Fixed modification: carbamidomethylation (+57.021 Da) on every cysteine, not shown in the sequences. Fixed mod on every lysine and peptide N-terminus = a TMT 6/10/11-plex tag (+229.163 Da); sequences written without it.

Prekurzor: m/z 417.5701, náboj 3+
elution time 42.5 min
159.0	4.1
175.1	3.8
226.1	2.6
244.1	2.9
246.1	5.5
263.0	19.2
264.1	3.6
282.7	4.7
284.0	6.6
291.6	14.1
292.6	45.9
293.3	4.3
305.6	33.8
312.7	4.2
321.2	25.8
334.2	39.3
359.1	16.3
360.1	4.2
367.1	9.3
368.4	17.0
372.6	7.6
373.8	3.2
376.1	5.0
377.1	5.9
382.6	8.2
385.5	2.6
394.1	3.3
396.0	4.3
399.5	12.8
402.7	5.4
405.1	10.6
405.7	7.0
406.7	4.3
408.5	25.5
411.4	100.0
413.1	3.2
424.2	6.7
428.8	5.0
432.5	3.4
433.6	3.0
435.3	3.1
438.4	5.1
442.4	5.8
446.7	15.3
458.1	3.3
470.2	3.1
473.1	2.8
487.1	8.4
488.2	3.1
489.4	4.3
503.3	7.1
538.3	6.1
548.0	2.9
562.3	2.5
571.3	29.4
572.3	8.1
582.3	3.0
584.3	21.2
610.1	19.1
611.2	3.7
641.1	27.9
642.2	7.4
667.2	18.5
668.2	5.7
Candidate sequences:
1. HGWGPQLAR	0.99
Modifications: only the fixed ones; Elemental formula: C54[13C]4H88N17[15N]O13; Theoretical neutral mass: 1249.6883 Da; Bond coverage: 7 of 8; Measured neutral mass: 1249.688 Da; Peptide ends: one end was not made by the enzyme
Fragment annotation: 411.4 [p-H2O 3+], 292.6 [y5 2+], 334.2 [b4 2+], 305.6 [b3 2+], 641.1 [y6], 321.2 [y6 2+], 584.3 [y5], 610.1 [b3], 667.2 [b4], 359.1 [y3], 446.7 [b6 2+], 367.1 [b1], 487.1 [y4], 382.6 [b5 2+], 642.2 [y6 isotope], 424.2 [b2], 668.2 [b4 isotope], 246.1 [y2], 360.1 [y3 isotope], 159.0 [imm W], 611.2 [b3 isotope], 488.2 [y4 isotope], 582.3 [a3]

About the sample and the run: The study's record names Homo sapiens and Mus musculus. Sample conditions: material: hippocampus; tmt channels: Ubqln2 knockout and wild type littermates mixed; method: TMT10-plex SPS-MS3, Orbitrap Fusion; fraction: 10. Peptides were generated by digestion with trypsin. Precursor fragmentation: CID. Low-resolution MS/MS; allow 0.5 m/z on fragment masses.